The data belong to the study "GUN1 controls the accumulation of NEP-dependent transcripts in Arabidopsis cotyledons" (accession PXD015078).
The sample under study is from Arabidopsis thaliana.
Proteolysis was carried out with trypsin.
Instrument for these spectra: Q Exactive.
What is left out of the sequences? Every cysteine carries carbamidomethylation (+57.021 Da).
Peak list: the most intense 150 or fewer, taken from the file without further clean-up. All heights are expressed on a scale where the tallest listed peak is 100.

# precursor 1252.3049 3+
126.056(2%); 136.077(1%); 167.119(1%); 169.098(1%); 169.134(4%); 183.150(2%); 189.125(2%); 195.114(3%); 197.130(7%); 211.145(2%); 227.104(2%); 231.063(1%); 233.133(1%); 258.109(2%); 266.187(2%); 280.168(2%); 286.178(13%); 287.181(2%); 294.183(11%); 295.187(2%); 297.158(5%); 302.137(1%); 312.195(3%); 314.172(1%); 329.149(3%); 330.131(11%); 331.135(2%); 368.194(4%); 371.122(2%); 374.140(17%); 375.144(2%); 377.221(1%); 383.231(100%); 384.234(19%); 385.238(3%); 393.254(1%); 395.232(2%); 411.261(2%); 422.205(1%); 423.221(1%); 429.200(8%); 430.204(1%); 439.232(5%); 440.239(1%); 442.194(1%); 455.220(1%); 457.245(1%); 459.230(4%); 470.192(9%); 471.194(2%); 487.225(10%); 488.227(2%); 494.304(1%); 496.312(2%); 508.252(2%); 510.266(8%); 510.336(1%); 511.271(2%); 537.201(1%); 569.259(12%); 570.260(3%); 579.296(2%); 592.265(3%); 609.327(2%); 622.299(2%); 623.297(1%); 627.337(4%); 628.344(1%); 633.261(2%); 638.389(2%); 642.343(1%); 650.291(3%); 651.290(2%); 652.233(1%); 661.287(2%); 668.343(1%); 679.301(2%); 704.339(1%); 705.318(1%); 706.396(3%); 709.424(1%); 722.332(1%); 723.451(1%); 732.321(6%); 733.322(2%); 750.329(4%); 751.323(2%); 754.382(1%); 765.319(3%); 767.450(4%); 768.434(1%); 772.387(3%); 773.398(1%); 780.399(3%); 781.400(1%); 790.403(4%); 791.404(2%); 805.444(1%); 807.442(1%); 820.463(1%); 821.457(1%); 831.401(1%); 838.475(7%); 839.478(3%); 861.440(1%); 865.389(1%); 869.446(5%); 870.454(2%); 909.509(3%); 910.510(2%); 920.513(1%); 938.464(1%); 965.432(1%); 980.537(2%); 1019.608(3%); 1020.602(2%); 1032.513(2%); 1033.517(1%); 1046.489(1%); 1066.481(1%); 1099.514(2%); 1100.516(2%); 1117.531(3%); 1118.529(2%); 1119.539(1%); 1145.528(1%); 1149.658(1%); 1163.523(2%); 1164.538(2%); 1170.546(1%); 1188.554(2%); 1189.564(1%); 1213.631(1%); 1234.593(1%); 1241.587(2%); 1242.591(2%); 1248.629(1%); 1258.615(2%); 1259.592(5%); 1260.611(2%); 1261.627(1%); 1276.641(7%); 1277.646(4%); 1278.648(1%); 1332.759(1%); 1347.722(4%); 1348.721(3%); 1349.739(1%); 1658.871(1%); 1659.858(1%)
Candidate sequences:
1. DDVVYSAPAQAAAPVTLVQEAPLTTVDYPEM[Oxidation]IPPVA: 0.90
Modifications: oxidation on M31
Calculated monoisotopic mass: 3753.8699 Da
Intensity explained: 69%
Bonds covered: 18 of 35
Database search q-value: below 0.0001
Stretches of unproven order: P8-Q10, P14-A21, P22-D27, E30-M31, V35-A36
What each peak is: y4 (383.231); y4 M+1 (384.234); int(PEM[Oxidation]) (374.140); y3 (286.178); b3 (330.131); int(PPV) (294.183); int(PEM[Oxidation]I) (487.225); int(PAQAAA) (510.266); b4 (429.200); int(PV) (197.130); b7-H2O (732.321); y8 (869.446); int(PAQ) (297.158); b13 (1259.592); int(PAQAA) (439.232); int(PV-CO) (169.134); int(PLTTVD) (627.337); b7 (750.329); int(APAQ) (368.194); int(PP) (195.114); int(PLT) (312.195); b11 (1117.531); y4 M+2 (385.238); b5 (592.265); int(QEA) (329.149); y7 (772.387); b13-H2O (1241.587); int(PL) (211.145); y9 (1032.513); int(PAQAAA) M+1 (511.271); b6 (679.301); int(PEM[Oxidation]) M+1 (375.144); y5 (496.312); int(PPV) M+1 (295.187); y8 M+1 (870.454); int(PEM[Oxidation]I) M+1 (488.227); int(PVTLVQ) (638.389); y2 (189.125); b11 M+1 (1118.529); int(PL-CO) (183.150); b11-H2O (1099.514); int(QE) (258.109); int(PE) (227.104); b11-H2O M+1 (1100.516); b13-H2O M+1 (1242.591); y3 M+1 (287.181); b6-H2O (661.287); b12 (1188.554); b7-H2O M+1 (733.322); int(PVTL) (411.261); b3 M+1 (331.135); b4 M+1 (430.204); Imm-Y (136.077); b2 (231.063); a3 (302.137); int(YPEM[Oxidation]) (537.201); y9 M+1 (1033.517); b11 M+2 (1119.539); b12 M+1 (1189.564); y7-H2O (754.382); int(AP) (169.098); int(PAQAA) M+1 (440.239); int(PP-CO) (167.119); b12-H2O (1170.546); int(DVV) (314.172); int(PLTTVD) M+1 (628.344); b10 (1046.489); y15 (1658.871); y8-CH4SO (805.444)